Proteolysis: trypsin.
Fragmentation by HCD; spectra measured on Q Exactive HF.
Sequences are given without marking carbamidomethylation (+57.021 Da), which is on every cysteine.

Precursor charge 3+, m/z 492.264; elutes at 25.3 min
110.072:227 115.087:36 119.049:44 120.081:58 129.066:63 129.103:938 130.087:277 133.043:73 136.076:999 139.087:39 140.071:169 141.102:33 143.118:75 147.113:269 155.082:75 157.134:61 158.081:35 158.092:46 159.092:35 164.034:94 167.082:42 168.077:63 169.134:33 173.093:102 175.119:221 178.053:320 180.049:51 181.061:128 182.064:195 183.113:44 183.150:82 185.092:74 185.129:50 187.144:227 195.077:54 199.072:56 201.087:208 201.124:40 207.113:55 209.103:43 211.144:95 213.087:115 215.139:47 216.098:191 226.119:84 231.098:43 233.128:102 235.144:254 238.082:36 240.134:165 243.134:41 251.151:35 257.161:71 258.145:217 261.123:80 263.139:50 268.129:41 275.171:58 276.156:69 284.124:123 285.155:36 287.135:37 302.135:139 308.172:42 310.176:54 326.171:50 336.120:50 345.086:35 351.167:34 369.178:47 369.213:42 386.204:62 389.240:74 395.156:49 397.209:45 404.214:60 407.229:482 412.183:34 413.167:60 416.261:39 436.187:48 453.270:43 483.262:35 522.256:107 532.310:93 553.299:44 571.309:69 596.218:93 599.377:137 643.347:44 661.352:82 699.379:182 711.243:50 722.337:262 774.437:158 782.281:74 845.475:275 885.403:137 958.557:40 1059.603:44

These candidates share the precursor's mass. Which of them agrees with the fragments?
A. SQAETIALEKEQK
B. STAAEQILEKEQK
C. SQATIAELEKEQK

A, SQAETIALEKEQK. Matches among the b and y ions: 11 for A, 6 for B and 8 for C.

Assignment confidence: near certain
Annotated peaks: y1 at 147.113; y2 at 275.171; y3 at 404.214; y4 at 532.310; y5 at 661.352; y6 at 774.437; y7 at 845.475; y8 at 958.557; y9 at 1059.603; b2 at 216.098; b3 at 287.135; y1-H2O at 129.103; y1-NH3 at 130.087; y2-H2O at 257.161; y2-NH3 at 258.145; y3-H2O at 386.204; y5-H2O at 643.347; b2-NH3 at 199.072